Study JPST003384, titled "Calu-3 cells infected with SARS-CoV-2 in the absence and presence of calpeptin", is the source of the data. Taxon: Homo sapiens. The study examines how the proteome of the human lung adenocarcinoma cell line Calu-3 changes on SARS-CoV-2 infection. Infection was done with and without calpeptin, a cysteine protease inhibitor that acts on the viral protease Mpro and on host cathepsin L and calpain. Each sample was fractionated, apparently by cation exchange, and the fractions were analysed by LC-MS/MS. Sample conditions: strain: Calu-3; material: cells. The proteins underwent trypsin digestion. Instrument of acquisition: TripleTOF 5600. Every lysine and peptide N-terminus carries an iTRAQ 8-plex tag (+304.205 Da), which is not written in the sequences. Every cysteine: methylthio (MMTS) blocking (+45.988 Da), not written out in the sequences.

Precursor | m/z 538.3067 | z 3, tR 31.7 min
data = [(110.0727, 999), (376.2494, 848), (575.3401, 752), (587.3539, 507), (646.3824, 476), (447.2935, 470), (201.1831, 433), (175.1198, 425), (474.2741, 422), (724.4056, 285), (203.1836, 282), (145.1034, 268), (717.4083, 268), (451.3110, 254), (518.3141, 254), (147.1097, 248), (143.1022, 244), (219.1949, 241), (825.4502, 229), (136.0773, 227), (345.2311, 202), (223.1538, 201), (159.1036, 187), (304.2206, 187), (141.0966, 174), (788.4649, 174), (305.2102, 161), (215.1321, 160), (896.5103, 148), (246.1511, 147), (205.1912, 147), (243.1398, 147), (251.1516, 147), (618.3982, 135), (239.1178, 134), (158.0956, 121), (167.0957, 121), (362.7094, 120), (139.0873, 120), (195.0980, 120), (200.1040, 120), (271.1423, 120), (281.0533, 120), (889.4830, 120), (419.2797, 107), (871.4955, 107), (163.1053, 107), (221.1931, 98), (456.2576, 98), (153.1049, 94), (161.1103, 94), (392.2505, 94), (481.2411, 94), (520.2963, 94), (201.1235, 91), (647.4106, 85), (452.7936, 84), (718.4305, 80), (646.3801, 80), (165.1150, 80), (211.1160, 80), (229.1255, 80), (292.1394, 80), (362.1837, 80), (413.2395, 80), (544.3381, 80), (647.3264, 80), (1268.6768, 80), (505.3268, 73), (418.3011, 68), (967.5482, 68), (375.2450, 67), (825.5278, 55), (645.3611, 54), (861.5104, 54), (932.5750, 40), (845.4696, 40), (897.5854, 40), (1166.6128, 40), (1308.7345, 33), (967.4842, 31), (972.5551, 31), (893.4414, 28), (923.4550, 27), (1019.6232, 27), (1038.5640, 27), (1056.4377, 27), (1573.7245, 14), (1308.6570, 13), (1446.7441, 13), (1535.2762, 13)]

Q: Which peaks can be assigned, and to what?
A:
Imm-H: 110.0727
y1: 175.1198
internal AAG: 200.1040
internal HL-CO: 223.1538
y2-NH3: 229.1255
internal HL: 251.1516
internal AAGA: 271.1423
cleaved tag: 305.2102
y3: 345.2311
y6 2+: 362.7094
b1: 376.2494
y7 2+: 413.2395
b2: 447.2935
y4-H2O: 456.2576
y4: 474.2741
internal THLE: 481.2411
b3: 518.3141
b4: 575.3401
y5: 587.3539
b5: 646.3824
b6: 717.4083
y6: 724.4056
b7: 788.4649
y7: 825.4502
b8-H2O: 871.4955
y8: 896.5103
y9: 967.5482
y10: 1038.5640
y12: 1166.6128
b11: 1268.6768

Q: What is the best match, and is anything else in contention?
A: AAAGAAATHLEVAR
Chance of being right: 0.99
Other contenders: -

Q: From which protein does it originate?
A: GPI-anchor transamidase component PIGS (PIGS, Q96S52), residues 2 to 15.

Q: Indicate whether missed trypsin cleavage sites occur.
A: There are none.